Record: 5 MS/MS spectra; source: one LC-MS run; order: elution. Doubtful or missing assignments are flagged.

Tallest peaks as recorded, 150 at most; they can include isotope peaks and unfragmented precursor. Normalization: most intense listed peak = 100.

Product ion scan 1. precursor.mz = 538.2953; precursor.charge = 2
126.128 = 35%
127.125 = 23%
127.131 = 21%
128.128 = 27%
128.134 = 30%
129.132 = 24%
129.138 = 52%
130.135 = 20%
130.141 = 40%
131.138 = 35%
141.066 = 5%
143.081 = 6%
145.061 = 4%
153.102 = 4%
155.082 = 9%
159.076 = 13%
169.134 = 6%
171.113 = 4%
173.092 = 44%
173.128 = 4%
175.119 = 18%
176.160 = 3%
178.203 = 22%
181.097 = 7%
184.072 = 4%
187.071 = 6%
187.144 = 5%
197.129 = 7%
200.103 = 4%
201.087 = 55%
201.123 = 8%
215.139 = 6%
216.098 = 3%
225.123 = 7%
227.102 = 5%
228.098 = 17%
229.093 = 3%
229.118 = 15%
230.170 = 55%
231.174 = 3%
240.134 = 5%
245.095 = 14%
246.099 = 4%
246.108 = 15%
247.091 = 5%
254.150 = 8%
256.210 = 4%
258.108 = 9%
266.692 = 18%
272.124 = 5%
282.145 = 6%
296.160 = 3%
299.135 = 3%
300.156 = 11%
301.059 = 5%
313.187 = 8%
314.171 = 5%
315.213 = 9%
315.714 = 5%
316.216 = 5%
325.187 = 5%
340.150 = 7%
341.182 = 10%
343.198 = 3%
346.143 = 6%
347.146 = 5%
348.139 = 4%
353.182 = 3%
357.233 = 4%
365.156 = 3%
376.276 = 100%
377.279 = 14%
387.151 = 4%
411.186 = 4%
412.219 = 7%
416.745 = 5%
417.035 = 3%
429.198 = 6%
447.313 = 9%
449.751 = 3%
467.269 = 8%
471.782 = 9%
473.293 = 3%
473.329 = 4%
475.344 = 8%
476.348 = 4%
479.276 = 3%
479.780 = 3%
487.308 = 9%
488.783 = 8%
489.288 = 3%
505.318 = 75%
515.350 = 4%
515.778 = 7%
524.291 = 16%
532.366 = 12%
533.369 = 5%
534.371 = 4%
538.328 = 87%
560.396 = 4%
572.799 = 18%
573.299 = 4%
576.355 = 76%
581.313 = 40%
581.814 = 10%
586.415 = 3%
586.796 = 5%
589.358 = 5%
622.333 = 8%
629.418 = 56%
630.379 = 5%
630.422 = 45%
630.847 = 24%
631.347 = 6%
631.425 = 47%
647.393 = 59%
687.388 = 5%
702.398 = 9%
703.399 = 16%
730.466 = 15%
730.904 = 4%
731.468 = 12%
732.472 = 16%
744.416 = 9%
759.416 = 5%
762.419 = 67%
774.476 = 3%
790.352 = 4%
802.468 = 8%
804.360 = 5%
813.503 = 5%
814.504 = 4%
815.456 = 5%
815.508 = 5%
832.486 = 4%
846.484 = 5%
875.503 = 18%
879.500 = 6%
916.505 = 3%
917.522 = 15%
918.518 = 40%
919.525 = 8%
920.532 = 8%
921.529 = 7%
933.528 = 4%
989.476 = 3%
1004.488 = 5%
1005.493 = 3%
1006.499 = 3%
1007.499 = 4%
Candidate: AELDAAEK[TMT6plex] - 0.99
Mods: a TMT 6/10/11-plex tag on K8
Precursor mass error: +0.0 ppm
Bonds covered: 6 of 7
Neutral mass: 1074.576 Da
Ions assigned: 126.128 reporter ion | 127.125 reporter ion | 127.131 reporter ion | 128.128 reporter ion | 128.134 reporter ion | 129.132 reporter ion | 129.138 reporter ion | 130.135 reporter ion | 130.141 reporter ion | 131.138 reporter ion | 173.092 a2 | 201.087 b2 | 230.170 tag ion | 231.174 tag ion iso1 | 258.108 internal DAA | 272.124 internal AAE | 296.160 b3-H2O | 300.156 internal LDA | 314.171 b3 | 376.276 y1 | 377.279 y1 iso1 | 387.151 internal DAAE | 411.186 b4-H2O | 429.198 b4 | 487.308 y2-H2O | 505.318 y2 | 576.355 y3 | 647.393 y4 | 744.416 y5-H2O | 762.419 y5 | 875.503 y6

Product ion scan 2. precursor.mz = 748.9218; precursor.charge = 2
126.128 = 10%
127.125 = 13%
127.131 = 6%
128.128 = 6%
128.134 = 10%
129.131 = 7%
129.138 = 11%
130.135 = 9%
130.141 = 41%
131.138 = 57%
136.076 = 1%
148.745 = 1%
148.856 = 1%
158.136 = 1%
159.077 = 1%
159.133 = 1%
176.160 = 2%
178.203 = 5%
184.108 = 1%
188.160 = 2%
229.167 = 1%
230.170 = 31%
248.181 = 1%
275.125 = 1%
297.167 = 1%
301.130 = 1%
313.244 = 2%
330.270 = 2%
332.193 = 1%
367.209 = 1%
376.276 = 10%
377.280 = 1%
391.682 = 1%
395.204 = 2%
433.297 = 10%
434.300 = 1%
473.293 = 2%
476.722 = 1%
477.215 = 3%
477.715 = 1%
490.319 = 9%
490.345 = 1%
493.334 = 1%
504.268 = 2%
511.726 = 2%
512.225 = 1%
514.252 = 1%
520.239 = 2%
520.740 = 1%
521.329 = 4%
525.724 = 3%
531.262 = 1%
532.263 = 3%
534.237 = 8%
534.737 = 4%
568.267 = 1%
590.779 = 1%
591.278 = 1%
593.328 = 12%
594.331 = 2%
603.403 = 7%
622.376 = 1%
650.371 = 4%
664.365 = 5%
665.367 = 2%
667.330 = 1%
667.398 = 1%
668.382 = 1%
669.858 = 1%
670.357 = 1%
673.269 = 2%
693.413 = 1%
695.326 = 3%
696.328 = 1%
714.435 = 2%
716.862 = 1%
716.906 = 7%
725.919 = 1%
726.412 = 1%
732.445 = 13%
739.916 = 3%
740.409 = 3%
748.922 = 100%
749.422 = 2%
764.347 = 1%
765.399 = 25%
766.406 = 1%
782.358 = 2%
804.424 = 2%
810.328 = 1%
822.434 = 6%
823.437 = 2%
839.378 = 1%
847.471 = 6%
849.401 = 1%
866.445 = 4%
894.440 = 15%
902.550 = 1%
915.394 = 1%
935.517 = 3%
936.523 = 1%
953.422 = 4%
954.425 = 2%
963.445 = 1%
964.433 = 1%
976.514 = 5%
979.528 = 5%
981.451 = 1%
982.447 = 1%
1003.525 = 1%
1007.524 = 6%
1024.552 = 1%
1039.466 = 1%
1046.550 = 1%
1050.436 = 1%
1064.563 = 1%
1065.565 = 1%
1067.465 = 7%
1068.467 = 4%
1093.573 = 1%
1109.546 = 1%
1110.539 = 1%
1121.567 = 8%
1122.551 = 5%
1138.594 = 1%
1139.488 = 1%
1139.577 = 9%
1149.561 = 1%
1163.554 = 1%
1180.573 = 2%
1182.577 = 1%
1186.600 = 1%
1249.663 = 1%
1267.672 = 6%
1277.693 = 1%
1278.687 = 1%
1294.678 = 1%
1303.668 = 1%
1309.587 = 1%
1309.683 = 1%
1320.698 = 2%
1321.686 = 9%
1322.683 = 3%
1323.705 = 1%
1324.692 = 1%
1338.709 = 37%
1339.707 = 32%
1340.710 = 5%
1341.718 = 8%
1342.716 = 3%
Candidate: K[TMT6plex]YEDEINK[TMT6plex] - 0.60 or [TMT6plex]-KYEDEINK[TMT6plex] - 0.35
These differ only in where the modification sits.
Neutral mass: 1495.829 Da
Ions assigned for the leading candidate: 126.128 reporter ion | 127.125 reporter ion | 127.131 reporter ion | 128.128 reporter ion | 128.134 reporter ion | 129.131 reporter ion | 129.138 reporter ion | 130.135 reporter ion | 130.141 reporter ion | 131.138 reporter ion | 136.076 Imm-Y | 230.170 tag ion | 330.270 a1 | 376.276 y1 | 377.280 y1 iso1 | 473.293 y2-NH3 | 490.319 y2 | 493.334 a2 | 504.268 b6++ | 521.329 b2 | 603.403 y3 | 622.376 a3 | 650.371 b3 | 714.435 y4-H2O | 732.445 y4 | 739.916 p-H2O++ | 748.922 p++ | 749.422 p++ iso1 | 765.399 b4 | 766.406 b4 iso1 | 847.471 y5 | 866.445 a5 | 894.440 b5 | 976.514 y6 | 979.528 a6 | 1007.524 b6 | 1093.573 a7 | 1121.567 b7 | 1122.551 y7-NH3 | 1139.577 y7

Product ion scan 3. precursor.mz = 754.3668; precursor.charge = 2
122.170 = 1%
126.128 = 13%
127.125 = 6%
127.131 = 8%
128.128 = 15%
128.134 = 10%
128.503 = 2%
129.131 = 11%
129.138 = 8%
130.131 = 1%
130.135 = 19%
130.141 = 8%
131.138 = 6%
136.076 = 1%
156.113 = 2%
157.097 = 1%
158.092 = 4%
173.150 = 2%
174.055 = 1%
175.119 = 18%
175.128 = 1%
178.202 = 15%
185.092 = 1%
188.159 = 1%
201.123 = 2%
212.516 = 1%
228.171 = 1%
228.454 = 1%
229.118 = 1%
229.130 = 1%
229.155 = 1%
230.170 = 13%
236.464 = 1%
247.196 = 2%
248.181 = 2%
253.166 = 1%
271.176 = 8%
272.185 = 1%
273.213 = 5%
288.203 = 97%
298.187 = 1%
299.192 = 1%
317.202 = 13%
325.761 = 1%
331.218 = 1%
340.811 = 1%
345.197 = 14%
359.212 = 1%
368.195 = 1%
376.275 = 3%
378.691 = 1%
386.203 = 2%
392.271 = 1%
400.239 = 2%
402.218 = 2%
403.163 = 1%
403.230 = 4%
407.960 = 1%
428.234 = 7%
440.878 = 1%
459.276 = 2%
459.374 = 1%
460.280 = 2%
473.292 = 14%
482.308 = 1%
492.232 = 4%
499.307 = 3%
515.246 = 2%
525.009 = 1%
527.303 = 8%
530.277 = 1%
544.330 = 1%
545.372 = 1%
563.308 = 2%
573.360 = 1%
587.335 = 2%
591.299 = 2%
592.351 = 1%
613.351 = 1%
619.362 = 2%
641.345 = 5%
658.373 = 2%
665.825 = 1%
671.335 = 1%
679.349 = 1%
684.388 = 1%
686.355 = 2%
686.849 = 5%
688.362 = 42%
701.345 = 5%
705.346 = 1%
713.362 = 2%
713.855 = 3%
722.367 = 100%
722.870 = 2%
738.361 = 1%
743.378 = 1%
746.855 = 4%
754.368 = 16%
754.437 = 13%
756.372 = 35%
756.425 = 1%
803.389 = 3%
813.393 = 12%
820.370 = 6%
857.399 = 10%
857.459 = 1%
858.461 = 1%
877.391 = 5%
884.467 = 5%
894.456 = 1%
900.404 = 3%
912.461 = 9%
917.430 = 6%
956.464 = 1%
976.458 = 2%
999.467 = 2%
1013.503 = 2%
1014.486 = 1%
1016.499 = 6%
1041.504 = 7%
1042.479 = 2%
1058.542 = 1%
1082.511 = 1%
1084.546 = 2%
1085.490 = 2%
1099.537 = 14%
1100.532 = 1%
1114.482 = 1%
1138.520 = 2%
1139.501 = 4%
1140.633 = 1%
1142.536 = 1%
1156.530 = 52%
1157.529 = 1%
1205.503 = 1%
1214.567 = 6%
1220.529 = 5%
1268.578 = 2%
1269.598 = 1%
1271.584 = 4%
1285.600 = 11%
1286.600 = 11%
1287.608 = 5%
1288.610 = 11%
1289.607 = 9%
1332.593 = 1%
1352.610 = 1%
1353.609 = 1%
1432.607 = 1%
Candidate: [TMT6plex]-DM[Oxidation]VNDGVEDLR - 0.99
Mods: a TMT 6/10/11-plex tag on the N-terminus and oxidation on M2
Precursor mass error: +0.2 ppm
Bonds covered: 10 of 10
Neutral mass: 1506.719 Da
Termini: one end was not made by the enzyme
Ions assigned: 126.128 reporter ion | 127.125 reporter ion | 127.131 reporter ion | 128.128 reporter ion | 128.134 reporter ion | 129.131 reporter ion | 129.138 reporter ion | 130.131 reporter ion | 130.135 reporter ion | 130.141 reporter ion | 131.138 reporter ion | 158.092 y1-NH3 | 175.119 y1 | 230.170 tag ion | 271.176 y2-NH3 | 288.203 y2 | 317.202 a1 | 345.197 b1 | 386.203 y3-NH3 | 403.230 y3 | 428.234 b2-CH4SO | 492.232 b2 | 515.246 y4-NH3 | 527.303 b3-CH4SO | 563.308 a3 | 591.299 b3 | 641.345 b4-CH4SO | 671.335 y6-NH3 | 688.362 y6 | 705.346 b4 | 722.367 p-CH4SO++ | 722.870 p-CH4SO++ iso1 | 754.368 p++ | 756.372 b5-CH4SO | 803.389 y7 | 813.393 b6-CH4SO | 820.370 b5 | 877.391 b6 | 900.404 y8-NH3 | 912.461 b7-CH4SO | 917.430 y8 | 976.458 b7 | 999.467 y9-NH3 | 1016.499 y9 | 1041.504 b8-CH4SO | 1099.537 y10-CH4SO | 1100.532 y10-CH4SO iso1 | 1156.530 b9-CH4SO | 1157.529 b9-CH4SO iso1 | 1220.529 b9

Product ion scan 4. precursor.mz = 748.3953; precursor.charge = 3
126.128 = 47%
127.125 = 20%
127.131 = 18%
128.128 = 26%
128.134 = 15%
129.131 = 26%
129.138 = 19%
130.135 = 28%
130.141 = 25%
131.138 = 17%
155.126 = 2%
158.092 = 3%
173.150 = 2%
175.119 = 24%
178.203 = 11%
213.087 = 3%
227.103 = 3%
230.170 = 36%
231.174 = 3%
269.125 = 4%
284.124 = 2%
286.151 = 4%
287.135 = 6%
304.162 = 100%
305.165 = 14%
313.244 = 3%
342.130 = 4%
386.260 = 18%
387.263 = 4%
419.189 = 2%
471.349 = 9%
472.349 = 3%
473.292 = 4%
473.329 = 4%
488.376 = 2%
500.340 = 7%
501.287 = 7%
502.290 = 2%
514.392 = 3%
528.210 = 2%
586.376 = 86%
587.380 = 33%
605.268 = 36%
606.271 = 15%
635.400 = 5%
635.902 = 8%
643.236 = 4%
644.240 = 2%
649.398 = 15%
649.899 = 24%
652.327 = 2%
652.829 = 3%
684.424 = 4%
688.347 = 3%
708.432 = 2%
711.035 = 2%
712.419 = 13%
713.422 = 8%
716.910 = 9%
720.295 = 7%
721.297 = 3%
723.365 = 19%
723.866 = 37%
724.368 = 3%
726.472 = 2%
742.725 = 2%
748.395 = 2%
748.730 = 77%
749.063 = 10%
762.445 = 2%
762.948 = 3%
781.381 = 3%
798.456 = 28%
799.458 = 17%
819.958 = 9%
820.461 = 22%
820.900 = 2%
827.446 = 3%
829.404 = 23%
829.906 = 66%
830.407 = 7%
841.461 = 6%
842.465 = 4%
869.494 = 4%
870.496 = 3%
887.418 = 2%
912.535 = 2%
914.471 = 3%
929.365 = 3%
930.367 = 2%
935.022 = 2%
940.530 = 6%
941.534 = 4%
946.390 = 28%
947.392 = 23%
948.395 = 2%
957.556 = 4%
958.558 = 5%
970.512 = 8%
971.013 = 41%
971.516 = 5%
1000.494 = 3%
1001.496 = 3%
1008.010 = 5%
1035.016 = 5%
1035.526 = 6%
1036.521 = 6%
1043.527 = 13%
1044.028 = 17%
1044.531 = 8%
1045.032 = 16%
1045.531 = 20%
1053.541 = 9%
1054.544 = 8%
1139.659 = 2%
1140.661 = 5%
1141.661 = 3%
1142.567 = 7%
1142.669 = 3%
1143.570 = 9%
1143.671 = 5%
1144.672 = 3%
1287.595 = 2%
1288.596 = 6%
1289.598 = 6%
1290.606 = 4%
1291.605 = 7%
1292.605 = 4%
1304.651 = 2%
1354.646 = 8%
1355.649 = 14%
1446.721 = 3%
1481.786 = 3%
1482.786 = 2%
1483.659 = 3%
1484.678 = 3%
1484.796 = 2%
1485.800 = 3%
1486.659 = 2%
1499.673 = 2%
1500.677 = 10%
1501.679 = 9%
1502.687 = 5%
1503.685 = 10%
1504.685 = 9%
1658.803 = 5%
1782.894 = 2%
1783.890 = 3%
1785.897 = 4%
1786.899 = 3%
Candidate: IK[TMT6plex]DPDAAK[TMT6plex]PEDWDER - 0.99
Mods: a TMT 6/10/11-plex tag on K2 and a TMT 6/10/11-plex tag on K8
Precursor mass error: +0.2 ppm
Bonds covered: 11 of 14
Neutral mass: 2242.164 Da
Ions assigned: 126.128 reporter ion | 127.125 reporter ion | 127.131 reporter ion | 128.128 reporter ion | 128.134 reporter ion | 129.131 reporter ion | 129.138 reporter ion | 130.135 reporter ion | 130.141 reporter ion | 131.138 reporter ion | 158.092 y1-NH3 | 175.119 y1 | 213.087 internal DP | 227.103 internal PE | 230.170 tag ion | 231.174 tag ion iso1 | 284.124 internal PDA | 286.151 y2-H2O | 287.135 y2-NH3 | 304.162 y2 | 305.165 y2 iso1 | 342.130 internal PED | 419.189 y3 | 471.349 b2 | 472.349 b2 iso1 | 473.292 internal K[TMT6plex]D | 500.340 internal AAK[TMT6plex] | 528.210 internal PEDW | 586.376 b3 | 587.380 b3 iso1 | 605.268 y4 | 606.271 y4 iso1 | 643.236 internal PEDWD | 644.240 internal PEDWD iso1 | 649.398 b8++ | 652.327 y8++ | 652.829 y8++ iso1 | 712.419 internal PDAAK[TMT6plex] | 713.422 internal PDAAK[TMT6plex] iso1 | 720.295 y5 | 721.297 y5 iso1 | 723.365 y10++ | 742.725 p-NH3+++ | 748.395 p+++ | 762.445 b10++ | 762.948 b10++ iso1 | 798.456 b5 | 799.458 b5 iso1 | 819.958 b11++ | 829.404 y12++ | 869.494 b6 | 870.496 b6 iso1 | 912.535 a7 | 929.365 y7-NH3 | 930.367 y7-NH3 iso1 | 940.530 b7 | 941.534 b7 iso1 | 946.390 y7 | 947.392 y7 iso1 | 948.395 y7 iso2 | 970.512 b13++

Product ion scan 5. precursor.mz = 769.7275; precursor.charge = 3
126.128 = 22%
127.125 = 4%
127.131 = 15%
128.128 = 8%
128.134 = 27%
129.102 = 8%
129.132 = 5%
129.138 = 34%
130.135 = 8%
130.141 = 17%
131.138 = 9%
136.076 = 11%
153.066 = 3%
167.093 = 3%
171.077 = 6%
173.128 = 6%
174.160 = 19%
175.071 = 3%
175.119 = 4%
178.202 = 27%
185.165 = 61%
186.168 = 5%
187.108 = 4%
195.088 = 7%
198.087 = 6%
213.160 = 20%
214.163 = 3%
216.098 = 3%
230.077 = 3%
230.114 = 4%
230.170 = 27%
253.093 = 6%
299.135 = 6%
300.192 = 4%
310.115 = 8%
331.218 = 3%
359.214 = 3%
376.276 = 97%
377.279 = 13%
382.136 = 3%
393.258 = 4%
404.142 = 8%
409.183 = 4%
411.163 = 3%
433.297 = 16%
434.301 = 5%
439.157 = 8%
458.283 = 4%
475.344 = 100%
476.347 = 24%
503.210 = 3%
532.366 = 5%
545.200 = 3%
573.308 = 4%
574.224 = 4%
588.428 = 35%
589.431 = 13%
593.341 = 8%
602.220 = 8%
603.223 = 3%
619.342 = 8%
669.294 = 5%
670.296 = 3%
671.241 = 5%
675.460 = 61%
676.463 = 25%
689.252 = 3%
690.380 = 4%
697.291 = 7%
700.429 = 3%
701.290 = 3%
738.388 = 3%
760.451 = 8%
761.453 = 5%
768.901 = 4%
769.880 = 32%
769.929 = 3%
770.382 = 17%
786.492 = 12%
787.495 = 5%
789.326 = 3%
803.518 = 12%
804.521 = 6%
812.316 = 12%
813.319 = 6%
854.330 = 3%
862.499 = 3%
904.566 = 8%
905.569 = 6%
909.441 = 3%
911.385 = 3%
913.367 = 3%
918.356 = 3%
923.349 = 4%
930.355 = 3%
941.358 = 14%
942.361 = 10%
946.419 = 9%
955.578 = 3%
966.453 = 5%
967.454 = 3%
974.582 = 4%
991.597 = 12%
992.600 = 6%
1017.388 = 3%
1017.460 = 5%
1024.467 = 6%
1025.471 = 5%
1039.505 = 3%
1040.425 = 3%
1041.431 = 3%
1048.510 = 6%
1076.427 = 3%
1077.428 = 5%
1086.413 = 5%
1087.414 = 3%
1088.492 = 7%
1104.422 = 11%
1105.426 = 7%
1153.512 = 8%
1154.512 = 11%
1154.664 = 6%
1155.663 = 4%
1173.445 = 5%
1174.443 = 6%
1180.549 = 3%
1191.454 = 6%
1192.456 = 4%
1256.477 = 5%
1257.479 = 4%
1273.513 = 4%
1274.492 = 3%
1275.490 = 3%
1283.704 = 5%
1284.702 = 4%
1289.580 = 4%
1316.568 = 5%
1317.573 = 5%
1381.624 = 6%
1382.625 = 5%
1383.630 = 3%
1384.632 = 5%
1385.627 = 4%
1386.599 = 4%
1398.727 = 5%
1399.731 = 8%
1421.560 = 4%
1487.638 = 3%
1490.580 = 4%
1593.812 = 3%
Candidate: IVSSNDVGHDEYSTQSLVK[TMT6plex] - 0.99
Mods: a TMT 6/10/11-plex tag on K19
Precursor mass error: +0.6 ppm
Bonds covered: 12 of 18
Neutral mass: 2306.161 Da
Ions assigned: 126.128 reporter ion | 127.125 reporter ion | 127.131 reporter ion | 128.128 reporter ion | 128.134 reporter ion | 129.132 reporter ion | 129.138 reporter ion | 130.135 reporter ion | 130.141 reporter ion | 131.138 reporter ion | 136.076 Imm-Y | 167.093 internal GH-CO | 175.071 internal SS | 185.165 a2 | 186.168 a2 iso1 | 187.108 internal VS | 195.088 internal GH | 198.087 internal QS-H2O | 213.160 b2 | 214.163 b2 iso1 | 216.098 internal QS | 230.077 internal ND | 230.114 internal TQ | 230.170 tag ion | 253.093 internal HD | 300.192 b3 | 310.115 internal GHD | 376.276 y1 | 377.279 y1 iso1 | 382.136 internal HDE | 393.258 y5-H2O++ | 404.142 internal SSND | 409.183 internal DVGH | 439.157 internal GHDE | 475.344 y2 | 476.347 y2 iso1 | 545.200 internal HDEY | 588.428 y3 | 589.431 y3 iso1 | 675.460 y4 | 676.463 y4 iso1 | 786.492 y5-NH3 | 787.495 y5-NH3 iso1 | 803.518 y5 | 804.521 y5 iso1 | 904.566 y6 | 905.569 y6 iso1 | 909.441 b9 | 966.453 b18++ | 991.597 y7 | 992.600 y7 iso1 | 1024.467 b10 | 1025.471 b10 iso1 | 1039.505 y17-NH3++ | 1153.512 b11 | 1154.512 b11 iso1 | 1154.664 y8 | 1155.663 y8 iso1 | 1283.704 y9 | 1284.702 y9 iso1 | 1316.568 b12 | 1317.573 b12 iso1 | 1398.727 y10 | 1399.731 y10 iso1 | 1487.638 b14-NH3

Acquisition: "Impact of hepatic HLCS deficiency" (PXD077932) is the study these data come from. Sample organism: Mus musculus. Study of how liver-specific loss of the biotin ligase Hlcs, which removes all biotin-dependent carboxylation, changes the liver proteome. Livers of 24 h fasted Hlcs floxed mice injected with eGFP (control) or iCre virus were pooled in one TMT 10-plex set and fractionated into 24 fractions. Recorded for this sample: run type: fraction series; material: liver; genotype: Hlcs floxed; time: 24 h fasted; tmt mix: eGFP-injected control and iCre-injected Hlcs liver knockout; fraction: 20. The proteins had been digested by trypsin. Acquisition: HCD on Orbitrap Fusion Lumos.